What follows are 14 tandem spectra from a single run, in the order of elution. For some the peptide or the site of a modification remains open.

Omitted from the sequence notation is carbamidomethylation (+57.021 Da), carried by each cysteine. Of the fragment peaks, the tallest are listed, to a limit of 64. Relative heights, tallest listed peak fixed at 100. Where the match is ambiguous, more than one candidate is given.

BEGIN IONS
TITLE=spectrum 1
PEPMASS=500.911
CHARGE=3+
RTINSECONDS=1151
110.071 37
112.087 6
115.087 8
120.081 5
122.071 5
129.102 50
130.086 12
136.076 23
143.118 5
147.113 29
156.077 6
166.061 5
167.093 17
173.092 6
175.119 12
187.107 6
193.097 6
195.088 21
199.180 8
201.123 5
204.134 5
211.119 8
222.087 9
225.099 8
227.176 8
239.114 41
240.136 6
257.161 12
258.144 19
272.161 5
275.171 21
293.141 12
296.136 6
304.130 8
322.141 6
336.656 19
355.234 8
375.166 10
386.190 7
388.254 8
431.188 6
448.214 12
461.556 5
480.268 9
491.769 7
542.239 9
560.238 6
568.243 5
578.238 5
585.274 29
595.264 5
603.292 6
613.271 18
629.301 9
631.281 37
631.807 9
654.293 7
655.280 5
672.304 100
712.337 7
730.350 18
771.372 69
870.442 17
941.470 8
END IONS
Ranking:
1. THGYTAVVSHRSGE	0.99
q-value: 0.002 | Peptide ends: one end was not made by the enzyme
Assignments: 672.304 y6, 771.372 y7, 239.114 b2, 631.281 b6, 110.071 immonium H, 585.274 y5, 136.076 immonium Y, 195.088 int. HG, 336.656 y6(2+), 613.271 b6-H2O, 730.350 b7, 870.442 y8, 167.093 int. HG-CO, 448.214 y4, 293.141 y5(2+), 631.807 y12(2+), 480.268 int. VSHR, 542.239 b5-H2O, 941.470 y9, 225.099 int. SH, 211.119 a2, 304.130 int. GYT-H2O, 386.190 y7(2+), 712.337 b7-H2O, 654.293 y6-H2O, 296.136 b3, 322.141 int. GYT, 187.107 int. VS, 431.188 y4-NH3, 603.292 y11(2+), 173.092 int. TA, 112.087 immonium R-NH3, 560.238 b5, 655.280 y6-NH3, 272.161 int. TAV, 568.243 y5-NH3

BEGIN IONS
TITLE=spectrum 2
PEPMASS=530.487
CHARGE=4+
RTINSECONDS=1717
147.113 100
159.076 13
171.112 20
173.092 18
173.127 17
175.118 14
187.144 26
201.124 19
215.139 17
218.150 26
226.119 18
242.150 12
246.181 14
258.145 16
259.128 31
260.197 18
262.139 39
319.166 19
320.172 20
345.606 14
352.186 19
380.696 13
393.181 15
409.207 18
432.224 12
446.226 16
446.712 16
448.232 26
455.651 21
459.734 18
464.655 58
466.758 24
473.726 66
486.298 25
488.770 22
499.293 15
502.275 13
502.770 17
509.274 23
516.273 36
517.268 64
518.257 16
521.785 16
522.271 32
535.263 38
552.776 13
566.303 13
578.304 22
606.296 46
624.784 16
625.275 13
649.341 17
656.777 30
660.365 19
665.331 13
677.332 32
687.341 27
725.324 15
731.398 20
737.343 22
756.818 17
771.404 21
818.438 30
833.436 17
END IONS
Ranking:
1. RYQSAAESM[Oxidation]ADDREVMDK as its M+1 isotope	0.99
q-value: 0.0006
Assignments: 147.113 y1, 606.296 b5, 262.139 y2, 535.263 b4, 677.332 b6, 259.128 b4-H2O(2+), 656.777 y11(2+), 448.232 b3, 578.304 a5, 320.172 b2, 649.341 a6, 756.818 y13(2+), 446.712 y7(2+), 393.181 y3

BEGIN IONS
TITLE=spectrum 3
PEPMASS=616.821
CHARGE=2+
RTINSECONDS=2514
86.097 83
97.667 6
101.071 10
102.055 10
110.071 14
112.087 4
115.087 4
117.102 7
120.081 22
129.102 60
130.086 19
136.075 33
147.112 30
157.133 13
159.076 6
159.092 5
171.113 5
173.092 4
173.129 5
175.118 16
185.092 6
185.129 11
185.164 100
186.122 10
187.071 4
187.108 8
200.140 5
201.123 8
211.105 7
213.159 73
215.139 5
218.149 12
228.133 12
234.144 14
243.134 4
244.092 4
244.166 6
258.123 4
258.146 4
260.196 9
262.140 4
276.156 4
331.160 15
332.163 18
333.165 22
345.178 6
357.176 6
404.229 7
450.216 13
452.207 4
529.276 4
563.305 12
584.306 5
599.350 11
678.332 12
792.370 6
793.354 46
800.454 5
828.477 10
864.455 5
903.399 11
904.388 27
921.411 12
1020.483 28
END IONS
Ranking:
1. VIVQDDLSQ[Deamidated]SK	0.98
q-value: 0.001
Assignments: 185.164 a2, 86.097 immonium L/I, 213.159 b2, 129.102 y1-H2O, 793.354 y7, 147.112 y1, 1020.483 y9, 904.388 y8-NH3, 130.086 y1-NH3, 234.144 y2, 450.216 y4, 921.411 y8, 563.305 y5, 228.133 int. VQ, 678.332 y6, 903.399 y8-H2O, 101.071 immonium Q, 201.123 int. LS, 345.178 y3-H2O, 173.129 int. LS-CO, 200.140 int. VQ-CO, 452.207 y8-H2O(2+), 244.092 int. QD

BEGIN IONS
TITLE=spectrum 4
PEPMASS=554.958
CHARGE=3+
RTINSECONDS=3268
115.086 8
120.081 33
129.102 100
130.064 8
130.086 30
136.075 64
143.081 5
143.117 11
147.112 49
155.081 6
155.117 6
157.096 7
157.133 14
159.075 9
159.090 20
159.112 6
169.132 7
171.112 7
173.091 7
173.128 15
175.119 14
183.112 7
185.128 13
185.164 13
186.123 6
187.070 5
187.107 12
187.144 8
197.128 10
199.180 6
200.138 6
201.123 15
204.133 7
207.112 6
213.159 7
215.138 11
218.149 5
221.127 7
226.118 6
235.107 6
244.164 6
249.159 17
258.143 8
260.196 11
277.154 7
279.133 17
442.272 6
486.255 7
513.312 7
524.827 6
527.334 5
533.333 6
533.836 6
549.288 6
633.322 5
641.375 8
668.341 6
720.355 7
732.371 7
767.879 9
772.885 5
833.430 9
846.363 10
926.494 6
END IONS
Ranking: unassigned

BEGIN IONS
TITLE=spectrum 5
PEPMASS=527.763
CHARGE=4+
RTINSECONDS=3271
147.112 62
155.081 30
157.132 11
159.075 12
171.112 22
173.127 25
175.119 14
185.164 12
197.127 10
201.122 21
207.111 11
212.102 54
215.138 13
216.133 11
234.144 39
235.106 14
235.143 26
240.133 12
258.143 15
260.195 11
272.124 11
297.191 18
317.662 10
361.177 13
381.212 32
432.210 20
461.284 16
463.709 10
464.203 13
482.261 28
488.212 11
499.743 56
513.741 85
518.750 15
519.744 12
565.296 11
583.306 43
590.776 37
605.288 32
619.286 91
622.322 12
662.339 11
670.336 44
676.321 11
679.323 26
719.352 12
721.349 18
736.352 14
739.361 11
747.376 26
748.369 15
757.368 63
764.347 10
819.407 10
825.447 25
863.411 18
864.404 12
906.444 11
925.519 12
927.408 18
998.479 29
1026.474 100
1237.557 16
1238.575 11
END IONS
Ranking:
1. VYYRHSGYPGGISSTTFSK as its M+1 isotope	0.99
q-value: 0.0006
Assignments: 1026.474 b8, 619.286 b11(2+), 513.741 b8(2+), 757.368 y7, 147.112 y1, 212.102 int. PGG, 670.336 y6, 583.306 y5, 234.144 y2, 590.776 b10(2+), 381.212 y3, 155.081 int. PG, 998.479 a8, 482.261 y4, 235.143 a2, 173.127 int. IS-CO, 171.112 int. GI, 201.122 int. IS, 432.210 b7(2+), 863.411 b7, 258.143 int. GIS, 235.106 int. FS, 240.133 int. GIS-H2O, 719.352 b5, 216.133 y2-H2O, 207.111 int. FS-CO, 739.361 y7-H2O, 565.296 y5-H2O

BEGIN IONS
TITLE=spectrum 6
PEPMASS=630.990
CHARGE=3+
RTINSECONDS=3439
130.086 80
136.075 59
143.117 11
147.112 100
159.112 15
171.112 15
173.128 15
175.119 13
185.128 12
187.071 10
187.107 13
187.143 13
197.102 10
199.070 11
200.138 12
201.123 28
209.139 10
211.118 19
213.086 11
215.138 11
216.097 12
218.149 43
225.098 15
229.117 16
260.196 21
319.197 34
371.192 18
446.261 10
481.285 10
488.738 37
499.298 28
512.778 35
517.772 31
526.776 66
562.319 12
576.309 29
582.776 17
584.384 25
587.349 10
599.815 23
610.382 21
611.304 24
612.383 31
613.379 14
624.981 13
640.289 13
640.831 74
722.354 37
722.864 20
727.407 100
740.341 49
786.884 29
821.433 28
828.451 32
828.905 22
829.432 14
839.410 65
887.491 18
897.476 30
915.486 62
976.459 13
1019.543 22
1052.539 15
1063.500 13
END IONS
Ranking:
1. ARGITIN[Deamidated]TSHVEYETAK	0.99
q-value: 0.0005
Assignments: 147.112 y1, 727.407 b7, 130.086 y1-NH3, 640.831 b12(2+), 526.776 b10(2+), 839.410 y7, 915.486 b9, 136.075 immonium Y, 740.341 y6, 218.149 y2, 488.738 y8(2+), 722.354 b13(2+), 319.197 y3, 828.451 b8, 612.383 b6, 517.772 b10-H2O(2+), 897.476 b9-H2O, 786.884 b14(2+), 576.309 b11(2+), 201.123 y2-NH3, 499.298 b5, 584.384 a6, 611.304 y5, 211.118 b2-NH3, 887.491 a9, 582.776 y10(2+), 229.117 int. IN[Deamidated], 171.112 int. GI, 225.098 int. SH, 1052.539 b10, 187.143 int. IT-CO, 1063.500 y9, 976.459 y8, 624.981 prec-H2O(3+), 640.289 y11(2+), 200.138 y2-H2O, 143.117 int. GI-CO, 215.138 int. IT, 197.102 int. SH-CO, 481.285 b5-H2O

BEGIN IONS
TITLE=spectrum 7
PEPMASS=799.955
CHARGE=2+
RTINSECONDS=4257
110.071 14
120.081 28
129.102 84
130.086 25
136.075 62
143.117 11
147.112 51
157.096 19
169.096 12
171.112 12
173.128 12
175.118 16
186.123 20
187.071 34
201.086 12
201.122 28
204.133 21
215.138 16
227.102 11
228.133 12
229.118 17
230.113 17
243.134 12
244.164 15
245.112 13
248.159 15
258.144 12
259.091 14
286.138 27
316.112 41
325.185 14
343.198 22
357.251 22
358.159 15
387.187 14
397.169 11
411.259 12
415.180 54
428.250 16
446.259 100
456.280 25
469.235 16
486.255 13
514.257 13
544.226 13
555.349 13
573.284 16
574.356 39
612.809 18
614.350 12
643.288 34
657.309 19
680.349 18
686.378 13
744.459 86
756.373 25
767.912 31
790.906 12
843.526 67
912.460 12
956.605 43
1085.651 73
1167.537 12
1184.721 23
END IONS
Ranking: unassigned

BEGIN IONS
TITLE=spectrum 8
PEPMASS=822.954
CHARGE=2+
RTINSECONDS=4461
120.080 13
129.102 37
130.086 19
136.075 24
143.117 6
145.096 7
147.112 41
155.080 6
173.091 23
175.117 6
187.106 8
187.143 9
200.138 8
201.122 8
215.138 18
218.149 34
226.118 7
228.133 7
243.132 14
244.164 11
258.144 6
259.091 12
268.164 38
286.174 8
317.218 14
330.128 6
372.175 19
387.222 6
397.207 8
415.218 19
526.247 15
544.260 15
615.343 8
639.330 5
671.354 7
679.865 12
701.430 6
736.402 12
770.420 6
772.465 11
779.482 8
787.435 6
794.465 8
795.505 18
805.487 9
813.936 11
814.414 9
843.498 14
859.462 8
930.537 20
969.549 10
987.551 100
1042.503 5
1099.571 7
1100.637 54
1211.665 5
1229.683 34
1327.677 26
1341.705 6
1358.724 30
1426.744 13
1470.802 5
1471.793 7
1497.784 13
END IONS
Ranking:
1. ATIEELGSAARVEVAK as its M+1 isotope	0.99
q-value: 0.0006
Assignments: 987.551 y10, 1100.637 y11, 147.112 y1, 268.164 b3-H2O, 129.102 y1-H2O, 1229.683 y12, 218.149 y2, 1358.724 y13, 1327.677 b13, 173.091 b2, 930.537 y9, 130.086 y1-NH3, 415.218 b4, 372.175 int. IEE, 215.138 int. TI, 526.247 b5-H2O, 544.260 b5, 243.132 int. IE, 843.498 y8, 317.218 y3, 1426.744 b14, 1497.784 b15, 736.402 y14(2+), 259.091 int. EE, 679.865 y13(2+), 772.465 y7, 813.936 prec-NH3(2+), 969.549 y10-H2O, 187.143 int. TI-CO, 397.207 b4-H2O, 286.174 b3, 615.343 y12(2+), 201.122 y2-NH3, 200.138 y2-H2O, 671.354 y13-NH3(2+), 1099.571 b11, 1471.793 y14, 145.096 a2, 387.222 a4, 155.080 b2-H2O, 701.430 y6, 258.144 int. LGS, 1341.705 y13-NH3, 1211.665 y12-H2O, 639.330 b6-H2O

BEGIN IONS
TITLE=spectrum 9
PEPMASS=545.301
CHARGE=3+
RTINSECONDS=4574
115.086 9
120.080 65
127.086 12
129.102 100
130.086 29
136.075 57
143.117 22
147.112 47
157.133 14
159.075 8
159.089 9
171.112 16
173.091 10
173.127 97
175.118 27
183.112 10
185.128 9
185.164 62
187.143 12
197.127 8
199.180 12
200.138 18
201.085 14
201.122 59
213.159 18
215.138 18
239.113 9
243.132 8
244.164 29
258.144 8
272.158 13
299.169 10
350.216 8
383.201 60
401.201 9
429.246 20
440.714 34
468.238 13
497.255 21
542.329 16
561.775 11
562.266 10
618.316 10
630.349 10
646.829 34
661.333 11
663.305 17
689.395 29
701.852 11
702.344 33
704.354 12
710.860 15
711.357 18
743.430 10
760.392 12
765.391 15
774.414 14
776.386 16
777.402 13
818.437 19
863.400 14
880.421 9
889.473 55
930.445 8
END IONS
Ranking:
1. TKDTALLIITHYDK as its M+2 isotope	0.90
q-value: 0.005
Assignments: 129.102 y1-H2O, 136.075 immonium Y, 889.473 y7, 147.112 y1, 130.086 y1-NH3, 663.305 y5, 776.386 y6, 173.091 b3(2+), 562.266 y4, 630.349 b6, 743.430 b7

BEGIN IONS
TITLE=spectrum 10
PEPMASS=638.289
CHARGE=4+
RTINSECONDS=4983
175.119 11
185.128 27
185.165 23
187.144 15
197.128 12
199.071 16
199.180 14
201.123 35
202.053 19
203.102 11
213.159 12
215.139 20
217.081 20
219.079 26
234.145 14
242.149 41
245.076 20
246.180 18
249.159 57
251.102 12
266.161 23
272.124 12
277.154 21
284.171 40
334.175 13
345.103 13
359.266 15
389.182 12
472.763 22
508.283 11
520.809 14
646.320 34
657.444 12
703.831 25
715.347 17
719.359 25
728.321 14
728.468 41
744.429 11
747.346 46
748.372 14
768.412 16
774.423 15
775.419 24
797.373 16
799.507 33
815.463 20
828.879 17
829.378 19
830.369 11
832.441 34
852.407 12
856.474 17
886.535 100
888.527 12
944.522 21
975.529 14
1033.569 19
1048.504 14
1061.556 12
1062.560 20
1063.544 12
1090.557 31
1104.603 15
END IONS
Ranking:
1. LYGVDESEYSN[Deamidated]DKEM[Oxidation]FELVHK as its M+1 isotope	0.40
Assignments: 249.159 a2, 747.346 y12(2+), 284.171 y2, 646.320 y10(2+), 703.831 y11(2+), 266.161 y2-H2O, 277.154 b2, 829.378 y13(2+) iso1, 828.879 y13(2+), 715.347 y12-CH4SO(2+), 1048.504 y8, 334.175 b3

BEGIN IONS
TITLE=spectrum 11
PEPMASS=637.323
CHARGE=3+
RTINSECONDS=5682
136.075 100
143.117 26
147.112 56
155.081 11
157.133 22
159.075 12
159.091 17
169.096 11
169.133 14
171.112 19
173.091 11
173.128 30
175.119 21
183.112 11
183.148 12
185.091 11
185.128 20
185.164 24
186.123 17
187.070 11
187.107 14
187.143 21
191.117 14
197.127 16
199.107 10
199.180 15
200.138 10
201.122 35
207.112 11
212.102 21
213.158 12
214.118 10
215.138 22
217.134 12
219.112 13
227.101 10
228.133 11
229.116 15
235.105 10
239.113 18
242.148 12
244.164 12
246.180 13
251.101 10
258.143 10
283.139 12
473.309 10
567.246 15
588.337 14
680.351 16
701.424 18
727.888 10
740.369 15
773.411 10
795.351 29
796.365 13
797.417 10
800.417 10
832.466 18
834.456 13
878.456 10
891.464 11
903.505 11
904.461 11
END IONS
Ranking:
1. THGGVDIDPNAMLDVQVK as its M+1 isotope	0.99
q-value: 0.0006
Assignments: 147.112 y1, 795.351 b8, 701.424 y6, 239.113 b2, 832.466 y7, 567.246 b6, 588.337 y5, 246.180 y2, 903.505 y8, 904.461 y17(2+), 473.309 y4

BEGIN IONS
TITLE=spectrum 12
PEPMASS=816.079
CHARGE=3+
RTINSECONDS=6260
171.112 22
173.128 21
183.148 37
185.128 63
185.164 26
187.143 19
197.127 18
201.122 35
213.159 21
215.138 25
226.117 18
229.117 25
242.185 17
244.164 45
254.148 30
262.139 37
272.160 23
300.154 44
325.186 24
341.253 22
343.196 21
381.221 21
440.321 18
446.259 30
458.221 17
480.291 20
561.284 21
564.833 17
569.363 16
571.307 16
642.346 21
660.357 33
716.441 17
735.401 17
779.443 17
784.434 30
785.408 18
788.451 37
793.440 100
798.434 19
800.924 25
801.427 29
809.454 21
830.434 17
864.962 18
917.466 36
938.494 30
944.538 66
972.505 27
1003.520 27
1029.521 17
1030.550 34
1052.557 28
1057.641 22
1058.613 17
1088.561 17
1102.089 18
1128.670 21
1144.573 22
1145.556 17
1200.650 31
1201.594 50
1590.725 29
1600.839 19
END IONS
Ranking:
1. ALSALDAIVTCQGGDYTLDVHPK as its M+2 isotope	0.99
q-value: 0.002
Assignments: 185.128 b2, 1201.594 y11, 244.164 y2, 300.154 int. ALD, 254.148 b3-H2O, 1590.725 y14, 972.505 y8, 325.186 b4-H2O, 272.160 b3, 1144.573 y10, 343.196 b4, 642.346 b7, 809.454 y7, 381.221 y3, 480.291 y4, 571.307 b6

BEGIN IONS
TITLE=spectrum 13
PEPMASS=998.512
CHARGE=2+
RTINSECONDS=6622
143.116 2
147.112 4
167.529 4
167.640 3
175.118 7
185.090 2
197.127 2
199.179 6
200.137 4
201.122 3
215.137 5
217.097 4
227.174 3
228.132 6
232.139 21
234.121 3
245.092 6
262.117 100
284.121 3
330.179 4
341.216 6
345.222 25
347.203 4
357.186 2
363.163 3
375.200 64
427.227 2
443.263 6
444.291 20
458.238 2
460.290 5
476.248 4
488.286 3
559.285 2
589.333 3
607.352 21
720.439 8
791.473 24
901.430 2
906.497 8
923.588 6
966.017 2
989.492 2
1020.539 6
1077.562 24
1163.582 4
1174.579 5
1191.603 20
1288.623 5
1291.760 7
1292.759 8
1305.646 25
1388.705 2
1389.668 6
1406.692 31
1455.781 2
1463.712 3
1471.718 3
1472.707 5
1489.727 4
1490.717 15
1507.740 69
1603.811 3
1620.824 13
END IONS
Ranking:
1. FNLITTNNGNDALYVLGR as its M+1 isotope	0.90
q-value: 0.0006
Assignments: 262.117 b2, 1507.740 y14, 375.200 b3, 1406.692 y13, 345.222 y3, 1305.646 y12, 791.473 y7, 1077.562 y10, 232.139 y2, 607.352 y5, 1191.603 y11, 444.291 y4, 1490.717 y14-NH3, 1620.824 y15, 906.497 y8, 720.439 y6, 175.118 y1, 245.092 b2-NH3, 228.132 int. NL, 1389.668 y13-NH3, 341.216 int. NLI, 1020.539 y9, 199.179 int. LI-CO, 1288.623 y12-NH3, 460.290 a4, 215.137 int. IT, 1174.579 y11-NH3, 200.137 int. NL-CO, 1489.727 y14-H2O, 347.203 a3, 488.286 b4, 589.333 b5, 234.121 a2, 227.174 int. LI, 1603.811 y15-NH3, 357.186 b3-H2O, 197.127 int. IT-H2O, 989.492 prec-NH3(2+), 901.430 b8-NH3

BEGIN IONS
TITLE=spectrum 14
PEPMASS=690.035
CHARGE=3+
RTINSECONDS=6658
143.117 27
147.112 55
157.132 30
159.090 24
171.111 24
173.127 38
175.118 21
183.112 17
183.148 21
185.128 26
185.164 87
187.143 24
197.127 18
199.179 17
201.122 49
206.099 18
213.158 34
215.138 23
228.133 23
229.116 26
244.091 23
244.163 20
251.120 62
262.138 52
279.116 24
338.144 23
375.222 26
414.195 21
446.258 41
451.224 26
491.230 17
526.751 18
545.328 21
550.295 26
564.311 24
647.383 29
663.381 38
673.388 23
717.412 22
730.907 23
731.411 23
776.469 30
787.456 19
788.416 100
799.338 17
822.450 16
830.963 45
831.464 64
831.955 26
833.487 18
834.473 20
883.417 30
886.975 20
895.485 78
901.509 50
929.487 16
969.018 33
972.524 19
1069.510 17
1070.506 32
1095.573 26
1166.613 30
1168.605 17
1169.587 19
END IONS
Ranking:
1. VIAEHLIGFDALDQVAIDK as its M+1 isotope	0.90
Assignments: 788.416 y7, 185.164 a2, 147.112 y1, 262.138 y2, 901.509 y8, 446.258 y4, 663.381 b6, 213.158 b2, 776.469 b7, 1166.613 b11, 451.224 int. IAEH, 1095.573 b10, 375.222 y3, 550.295 b5, 338.144 int. AEH, 673.388 y6, 545.328 y5, 414.195 int. DQVA, 972.524 y9, 833.487 b8

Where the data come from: Digestion was done with trypsin. Measured on Q Exactive Plus (HCD).